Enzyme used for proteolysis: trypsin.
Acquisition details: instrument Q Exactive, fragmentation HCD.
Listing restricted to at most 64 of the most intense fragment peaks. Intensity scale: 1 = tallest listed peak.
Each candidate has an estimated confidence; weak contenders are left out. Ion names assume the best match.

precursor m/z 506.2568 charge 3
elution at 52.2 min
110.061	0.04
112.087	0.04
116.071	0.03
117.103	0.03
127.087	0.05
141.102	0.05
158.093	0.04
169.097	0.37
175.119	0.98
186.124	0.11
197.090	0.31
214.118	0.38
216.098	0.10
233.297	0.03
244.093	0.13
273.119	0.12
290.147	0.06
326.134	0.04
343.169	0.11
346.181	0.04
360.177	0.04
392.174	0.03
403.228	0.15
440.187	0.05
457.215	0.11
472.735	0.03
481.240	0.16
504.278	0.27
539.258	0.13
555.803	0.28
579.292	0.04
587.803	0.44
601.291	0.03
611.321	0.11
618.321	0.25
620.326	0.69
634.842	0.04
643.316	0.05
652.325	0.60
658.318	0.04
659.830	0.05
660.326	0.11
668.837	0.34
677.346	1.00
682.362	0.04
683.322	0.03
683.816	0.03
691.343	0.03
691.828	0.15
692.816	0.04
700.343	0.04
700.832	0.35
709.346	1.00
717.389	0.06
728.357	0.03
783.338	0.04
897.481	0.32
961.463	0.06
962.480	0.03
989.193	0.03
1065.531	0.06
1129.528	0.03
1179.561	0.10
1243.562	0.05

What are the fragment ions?
y1 +R 175.119 | y2 +D 290.147 | y3 +I 403.228 | y4 +T 504.278 | y5 +N 618.321 | y6 +V 717.389 | y8²⁺ +PM[Oxidation] 481.240 | y10²⁺ +GR 587.803 | y11²⁺ +E 652.325 | y12²⁺ +N 709.346 | b2 +VN 214.118 | y1-NH3 158.093 | y2-NH3 273.119 | y5-NH3 601.291 | y8-CH4SO 897.481 | y10-CH4SO²⁺ 555.803 | y10-NH3²⁺ 579.292 | y11-CH4SO²⁺ 620.326 | y11-H2O²⁺ 643.316 | y12-CH4SO²⁺ 677.346 | y12-H2O²⁺ 700.343 | y12-NH3²⁺ 700.832 | b2-NH3 197.090 | b3-NH3 326.134 | b5-NH3 539.258 | b7-NH3 783.338 | b7-NH3²⁺ 392.174 | a2 186.124 | NT internal 216.098 | NE internal 244.093 | NEGR internal 457.215 | Imm-R-NH3 112.087

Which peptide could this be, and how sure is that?
VNEGRPM[Oxidation]VNTIDR
Probability correct: 99%

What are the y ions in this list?
y1, y2, y3, y4, y5, y6, y8, y10, y11 and y12.